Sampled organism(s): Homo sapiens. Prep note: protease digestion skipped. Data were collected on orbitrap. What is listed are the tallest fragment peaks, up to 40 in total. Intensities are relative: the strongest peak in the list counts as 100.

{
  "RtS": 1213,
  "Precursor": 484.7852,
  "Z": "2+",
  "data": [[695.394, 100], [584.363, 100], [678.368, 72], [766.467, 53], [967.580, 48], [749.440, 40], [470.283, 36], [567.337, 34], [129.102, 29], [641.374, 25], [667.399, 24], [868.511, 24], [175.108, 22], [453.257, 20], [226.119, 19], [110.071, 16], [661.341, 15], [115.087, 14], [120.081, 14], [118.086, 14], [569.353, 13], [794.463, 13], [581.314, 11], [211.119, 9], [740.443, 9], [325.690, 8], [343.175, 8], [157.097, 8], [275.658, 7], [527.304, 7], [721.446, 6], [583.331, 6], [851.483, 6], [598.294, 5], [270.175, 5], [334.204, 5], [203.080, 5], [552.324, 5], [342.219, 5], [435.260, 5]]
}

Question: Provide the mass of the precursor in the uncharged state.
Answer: A neutral mass of 967.556 Da follows from (m/z − 1.00728) × 2.

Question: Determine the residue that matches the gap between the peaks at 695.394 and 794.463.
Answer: The spacing of 99.069 matches valine (V), whose residue mass is 99.068.

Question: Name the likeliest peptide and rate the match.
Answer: KRANPQVGV (prob. 99%)

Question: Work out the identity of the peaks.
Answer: y1 = 118.086, y2 = 175.108, b4 = 470.283, b5 = 567.337, b6 = 695.394, b7 = 794.463, b8 = 851.483, y2-H2O = 157.097, b4-NH3 = 453.257, b5-NH3^2 = 275.658, b6-NH3 = 678.368, a6 = 667.399, a7 = 766.467